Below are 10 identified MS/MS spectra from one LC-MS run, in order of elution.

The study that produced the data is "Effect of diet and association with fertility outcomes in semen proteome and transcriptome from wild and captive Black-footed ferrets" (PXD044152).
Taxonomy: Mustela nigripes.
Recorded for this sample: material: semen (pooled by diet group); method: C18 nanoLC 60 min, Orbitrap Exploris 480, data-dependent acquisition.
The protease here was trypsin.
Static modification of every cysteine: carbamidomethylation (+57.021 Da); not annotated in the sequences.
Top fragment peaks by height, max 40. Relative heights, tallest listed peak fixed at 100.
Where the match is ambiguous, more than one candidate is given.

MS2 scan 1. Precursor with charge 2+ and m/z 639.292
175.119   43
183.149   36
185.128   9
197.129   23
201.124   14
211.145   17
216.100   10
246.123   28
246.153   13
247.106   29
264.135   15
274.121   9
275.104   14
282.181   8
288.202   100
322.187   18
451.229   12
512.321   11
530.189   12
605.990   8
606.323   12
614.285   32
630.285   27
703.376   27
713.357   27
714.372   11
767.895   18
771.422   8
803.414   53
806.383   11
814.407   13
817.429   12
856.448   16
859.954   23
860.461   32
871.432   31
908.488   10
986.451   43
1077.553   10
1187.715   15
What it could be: {"QYDGTVYEFR": 0.99}
Fragment assignments: 175.12: y1, 264.14: a2, 274.12: b2-H2O, 275.10: b2-NH3, 322.19: y2, 451.23: y3, 614.29: y4, 630.29: precursor-H2O++, 713.36: y5, 814.41: y6, 871.43: y7, 986.45: y8

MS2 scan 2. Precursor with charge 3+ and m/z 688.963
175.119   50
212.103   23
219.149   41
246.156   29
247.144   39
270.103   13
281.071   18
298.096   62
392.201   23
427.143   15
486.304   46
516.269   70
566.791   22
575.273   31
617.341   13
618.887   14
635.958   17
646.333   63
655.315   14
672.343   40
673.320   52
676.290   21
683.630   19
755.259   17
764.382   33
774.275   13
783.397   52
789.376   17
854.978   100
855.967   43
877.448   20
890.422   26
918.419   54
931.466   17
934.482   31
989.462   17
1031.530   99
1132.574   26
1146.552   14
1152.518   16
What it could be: {"CHECSVFNTFHCPTLR": 0.90}
Fragment assignments: 175.12: y1, 270.10: a2, 298.10: b2, 392.20: y6++, 427.14: b3, 486.30: y4, 646.33: y5, 755.26: b6-H2O, 783.40: y6, 1031.53: y8

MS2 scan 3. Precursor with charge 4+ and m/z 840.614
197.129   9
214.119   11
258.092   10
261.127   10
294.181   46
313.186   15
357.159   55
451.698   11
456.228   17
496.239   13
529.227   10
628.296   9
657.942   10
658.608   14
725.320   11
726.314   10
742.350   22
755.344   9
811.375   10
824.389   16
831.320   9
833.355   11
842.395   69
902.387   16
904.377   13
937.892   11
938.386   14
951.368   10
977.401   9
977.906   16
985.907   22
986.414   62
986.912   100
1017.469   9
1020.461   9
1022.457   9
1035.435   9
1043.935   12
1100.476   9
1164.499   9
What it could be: {"CPVVTGQCLM[+15.9949]LNPPNHCETDHQCVSDFK": 0.90}
Fragment assignments: 258.09: b2, 294.18: y2, 357.16: b3, 456.23: b4, 496.24: y4, 725.32: b7-NH3, 742.35: b7, 755.34: y6, 902.39: b8, 977.40: y16-NH3++, 977.91: y16-NH3++ isotope, 985.91: y16++, 1020.46: y8, 1164.50: y19-NH3++

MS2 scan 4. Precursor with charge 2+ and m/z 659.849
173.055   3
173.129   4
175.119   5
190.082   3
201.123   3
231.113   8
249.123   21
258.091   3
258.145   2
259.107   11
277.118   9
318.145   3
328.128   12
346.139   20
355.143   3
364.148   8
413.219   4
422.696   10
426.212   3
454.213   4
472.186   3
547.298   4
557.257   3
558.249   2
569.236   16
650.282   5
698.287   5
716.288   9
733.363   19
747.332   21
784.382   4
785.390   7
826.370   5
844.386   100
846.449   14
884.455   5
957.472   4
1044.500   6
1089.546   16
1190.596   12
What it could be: {"KTGWIGELGAMR": 0.99}
Fragment assignments: 175.12: y1, 547.30: y5, 733.36: y7, 846.45: y8, 1089.55: y10, 1190.60: y11
Another precursor seems to contribute: EFSLPPCVDEK (2+), giving 277.12: b2, 364.15: b3, 650.28: y5, 747.33: y6, 844.39: y7, 957.47: y8, 1044.50: y9

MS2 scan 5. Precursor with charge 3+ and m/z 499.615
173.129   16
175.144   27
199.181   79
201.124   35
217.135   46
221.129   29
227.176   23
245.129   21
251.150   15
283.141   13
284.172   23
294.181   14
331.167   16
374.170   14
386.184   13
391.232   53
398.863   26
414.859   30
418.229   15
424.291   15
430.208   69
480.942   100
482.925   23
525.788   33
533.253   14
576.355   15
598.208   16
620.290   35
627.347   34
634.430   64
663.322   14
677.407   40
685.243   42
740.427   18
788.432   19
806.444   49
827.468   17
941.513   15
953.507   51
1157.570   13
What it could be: {"LILSENSLTELHK": 0.99}
Fragment assignments: 199.18: a2, 227.18: b2, 284.17: y2, 627.35: y5, 740.43: y6, 827.47: y7, 941.51: y8, 1157.57: y10

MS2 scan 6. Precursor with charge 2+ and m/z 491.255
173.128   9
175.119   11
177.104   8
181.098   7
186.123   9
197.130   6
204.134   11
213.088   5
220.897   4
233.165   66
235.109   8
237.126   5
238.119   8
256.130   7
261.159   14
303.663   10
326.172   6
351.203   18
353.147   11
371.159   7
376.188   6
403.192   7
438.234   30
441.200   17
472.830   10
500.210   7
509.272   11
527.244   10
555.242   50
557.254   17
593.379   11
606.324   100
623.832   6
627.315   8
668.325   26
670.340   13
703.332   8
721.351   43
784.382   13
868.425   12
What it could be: {"LFDPASFGK": 0.99}
Fragment assignments: 186.12: y2-H2O, 204.13: y2, 213.09: int DP, 233.17: a2, 235.11: int SF, 238.12: int PAS-H2O, 256.13: int PAS, 261.16: b2, 303.66: y6++, 351.20: y3, 371.16: int DPAS, 376.19: b3, 438.23: y4, 509.27: y5, 606.32: y6, 721.35: y7, 868.43: y8

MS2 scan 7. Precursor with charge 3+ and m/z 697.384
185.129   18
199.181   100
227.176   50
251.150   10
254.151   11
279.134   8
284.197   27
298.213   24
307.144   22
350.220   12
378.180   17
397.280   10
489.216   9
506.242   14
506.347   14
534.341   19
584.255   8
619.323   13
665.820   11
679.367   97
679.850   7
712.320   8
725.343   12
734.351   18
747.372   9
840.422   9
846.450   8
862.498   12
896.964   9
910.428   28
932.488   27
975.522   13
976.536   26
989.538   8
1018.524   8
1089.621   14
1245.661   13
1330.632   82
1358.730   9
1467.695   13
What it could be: {"LLALVIHPEEEVQIQACK": 0.99}
Fragment assignments: 185.13: int LA, 199.18: a2, 227.18: b2, 251.15: int IH, 284.20: int ALV, 298.21: b3, 307.14: y2, 350.22: int VIH, 378.18: y3, 397.28: int LALV, 489.22: y4-NH3, 506.24: y4, 584.26: int PEEEV, 619.32: y5, 665.82: y11++, 712.32: int PEEEVQ, 725.34: y12-H2O++, 734.35: y12++, 840.42: y14++, 846.45: y7, 896.96: y15++, 932.49: y16++, 1330.63: y11, 1467.70: y12

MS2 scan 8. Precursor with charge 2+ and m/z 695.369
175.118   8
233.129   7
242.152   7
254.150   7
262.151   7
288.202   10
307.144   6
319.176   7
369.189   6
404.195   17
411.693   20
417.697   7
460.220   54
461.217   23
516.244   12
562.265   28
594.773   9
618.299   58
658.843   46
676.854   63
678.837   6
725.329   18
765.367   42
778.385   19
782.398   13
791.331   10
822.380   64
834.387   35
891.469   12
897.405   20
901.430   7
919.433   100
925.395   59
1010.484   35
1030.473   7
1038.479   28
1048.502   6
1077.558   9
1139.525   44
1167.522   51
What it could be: {"AVAAWLGGSIMASR": 0.90}
Fragment assignments: 175.12: y1, 242.15: b3, 262.15: y2, 778.39: y8, 891.47: y9, 1077.56: y10

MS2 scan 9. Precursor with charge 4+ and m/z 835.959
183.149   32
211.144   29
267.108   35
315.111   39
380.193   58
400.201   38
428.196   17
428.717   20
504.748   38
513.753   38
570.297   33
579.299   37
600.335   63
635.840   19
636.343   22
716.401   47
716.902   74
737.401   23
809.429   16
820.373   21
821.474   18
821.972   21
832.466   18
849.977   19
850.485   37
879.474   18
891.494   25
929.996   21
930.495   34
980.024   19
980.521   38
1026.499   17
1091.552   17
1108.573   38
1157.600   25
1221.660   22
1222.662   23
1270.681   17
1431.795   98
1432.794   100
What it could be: {"EHLPPPGQSTLILVCGPLPLIQTAAHPNLEK": 0.99}
Fragment assignments: 183.15: int LP-CO, 211.14: int LP, 267.11: b2, 315.11: int CGP, 380.19: b3, 428.20: int CGPL, 428.72: b8++, 513.75: b10-H2O++, 570.30: b11-H2O++, 579.30: b11++, 600.34: y5, 635.84: b12++, 636.34: b12++ isotope, 716.40: y13++, 716.90: y13++ isotope, 737.40: y6, 821.47: y15++, 821.97: y15++ isotope, 849.98: y16++, 850.49: y16++ isotope, 879.47: y8, 930.00: y17++, 930.50: y17++ isotope, 980.52: y9, 1026.50: b10-H2O, 1091.55: y10-NH3, 1108.57: y10, 1157.60: b11, 1221.66: y11, 1222.66: b23-H2O++, 1270.68: b12, 1431.80: y13, 1432.79: y27++

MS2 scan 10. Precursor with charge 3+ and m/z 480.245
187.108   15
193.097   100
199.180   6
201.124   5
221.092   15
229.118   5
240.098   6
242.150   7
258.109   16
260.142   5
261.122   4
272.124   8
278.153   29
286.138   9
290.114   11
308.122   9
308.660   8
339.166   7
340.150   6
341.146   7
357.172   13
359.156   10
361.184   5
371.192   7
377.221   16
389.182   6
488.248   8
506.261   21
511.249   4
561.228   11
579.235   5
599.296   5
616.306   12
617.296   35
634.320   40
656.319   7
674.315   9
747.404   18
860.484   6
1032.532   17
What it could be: {"GYSVGDLLQEVMK": 0.99}
Fragment assignments: 187.11: int SV, 193.10: a2, 201.12: int DL-CO, 221.09: b2, 229.12: int DL, 240.10: int QE-H2O, 242.15: int LQ, 258.11: int QE, 260.14: y2-H2O, 261.12: y2-NH3, 272.12: int VGD, 278.15: y2, 286.14: int GDL, 290.11: b3-H2O, 308.12: b3, 308.66: y5-H2O++, 359.16: int SVGD, 371.19: int LQE, 377.22: y3, 389.18: b4-H2O, 488.25: y4-H2O, 506.26: y4, 561.23: b6-H2O, 579.24: b6, 616.31: y5-H2O, 617.30: y5-NH3, 634.32: y5, 674.32: b7-H2O, 747.40: y6, 860.48: y7, 1032.53: y9